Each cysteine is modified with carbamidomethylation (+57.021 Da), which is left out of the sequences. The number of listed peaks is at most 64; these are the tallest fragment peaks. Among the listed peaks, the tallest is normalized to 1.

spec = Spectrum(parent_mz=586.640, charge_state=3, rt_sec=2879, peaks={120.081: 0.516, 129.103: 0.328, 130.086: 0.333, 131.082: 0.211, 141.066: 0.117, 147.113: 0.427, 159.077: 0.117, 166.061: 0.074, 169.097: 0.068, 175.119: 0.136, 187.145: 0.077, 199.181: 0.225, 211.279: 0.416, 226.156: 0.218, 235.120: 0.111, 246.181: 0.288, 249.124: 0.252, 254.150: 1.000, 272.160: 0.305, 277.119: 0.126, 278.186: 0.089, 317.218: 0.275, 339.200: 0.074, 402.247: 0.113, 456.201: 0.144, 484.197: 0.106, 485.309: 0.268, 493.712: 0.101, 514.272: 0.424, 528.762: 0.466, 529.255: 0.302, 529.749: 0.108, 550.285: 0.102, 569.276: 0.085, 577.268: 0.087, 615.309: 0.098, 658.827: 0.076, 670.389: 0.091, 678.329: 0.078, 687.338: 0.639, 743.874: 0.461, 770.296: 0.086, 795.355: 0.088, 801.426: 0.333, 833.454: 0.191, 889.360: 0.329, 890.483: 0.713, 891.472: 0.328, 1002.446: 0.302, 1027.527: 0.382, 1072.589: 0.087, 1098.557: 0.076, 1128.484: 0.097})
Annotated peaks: b3-18 at 254.150, y9 at 890.483, y14^2 at 687.338, y15^2 at 743.874, y1 at 147.113, y10^2 at 514.272, y10 at 1027.527, y1-17 at 130.086, y1-18 at 129.103, b3 at 272.160, y2 at 246.181, y3 at 317.218, y5 at 485.309, a2 at 131.082, y8 at 833.454, b2-18 at 141.066, b2 at 159.077, y12^2 at 615.309, y7 at 670.389, y14-18^2 at 678.329, y11 at 1098.557, y13^2 at 658.827, internal-PAAV at 339.200, internal-PA at 169.097
Call: GTLLGSMAHGYANPAAVK
Confidence in the match: 99%
Share of listed intensity explained: 56%; Protein match: Probable sugar-binding periplasmic protein (BruAb2_0537, O06875); Precursor neutral mass: 1756.898 Da; Residues the ladder does not order: G1-T2, A12-N13, P14-A15

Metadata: Source organism: Brucella abortus. Digestion was done with trypsin. The spectra were recorded on Q Exactive.